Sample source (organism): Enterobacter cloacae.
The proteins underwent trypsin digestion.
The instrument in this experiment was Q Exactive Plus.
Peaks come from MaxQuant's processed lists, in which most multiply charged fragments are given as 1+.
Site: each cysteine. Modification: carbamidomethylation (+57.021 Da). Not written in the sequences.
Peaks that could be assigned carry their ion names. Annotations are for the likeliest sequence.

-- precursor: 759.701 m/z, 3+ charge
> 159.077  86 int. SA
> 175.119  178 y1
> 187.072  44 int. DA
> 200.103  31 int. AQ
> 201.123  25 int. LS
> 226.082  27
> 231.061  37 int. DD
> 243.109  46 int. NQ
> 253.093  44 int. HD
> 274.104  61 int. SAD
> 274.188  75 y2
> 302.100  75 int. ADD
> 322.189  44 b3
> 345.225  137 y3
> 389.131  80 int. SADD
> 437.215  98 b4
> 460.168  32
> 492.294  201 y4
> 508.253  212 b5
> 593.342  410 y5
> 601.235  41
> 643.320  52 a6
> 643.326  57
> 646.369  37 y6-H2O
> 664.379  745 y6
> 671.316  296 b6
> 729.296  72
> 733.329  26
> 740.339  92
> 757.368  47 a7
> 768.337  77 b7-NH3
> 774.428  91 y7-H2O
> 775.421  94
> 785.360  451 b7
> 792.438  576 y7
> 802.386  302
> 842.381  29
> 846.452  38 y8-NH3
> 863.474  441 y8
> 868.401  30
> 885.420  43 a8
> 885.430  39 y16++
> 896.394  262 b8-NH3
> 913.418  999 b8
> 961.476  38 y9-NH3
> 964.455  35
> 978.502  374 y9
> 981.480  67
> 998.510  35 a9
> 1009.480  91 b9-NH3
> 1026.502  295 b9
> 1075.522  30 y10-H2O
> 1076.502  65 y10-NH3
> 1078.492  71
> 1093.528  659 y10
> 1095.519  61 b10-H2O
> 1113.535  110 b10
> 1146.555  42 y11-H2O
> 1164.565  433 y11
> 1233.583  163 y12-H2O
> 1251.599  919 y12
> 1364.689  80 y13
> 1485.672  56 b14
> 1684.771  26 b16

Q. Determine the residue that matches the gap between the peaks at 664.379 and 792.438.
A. They sit 128.059 apart, and that matches glutamine (Q) (residue mass 128.059).

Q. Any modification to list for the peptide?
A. Modifications to report: none.

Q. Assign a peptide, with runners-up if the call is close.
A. AIHDAYNQLSADDAQATFAVR (99%)

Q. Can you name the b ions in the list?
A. b3, b4, b5, b6, b7, b8, b9, b10, b14 and b16.

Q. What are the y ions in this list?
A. y1, y2, y3, y4, y5, y6, y7, y8, y9, y10, y11, y12, y13 and y16.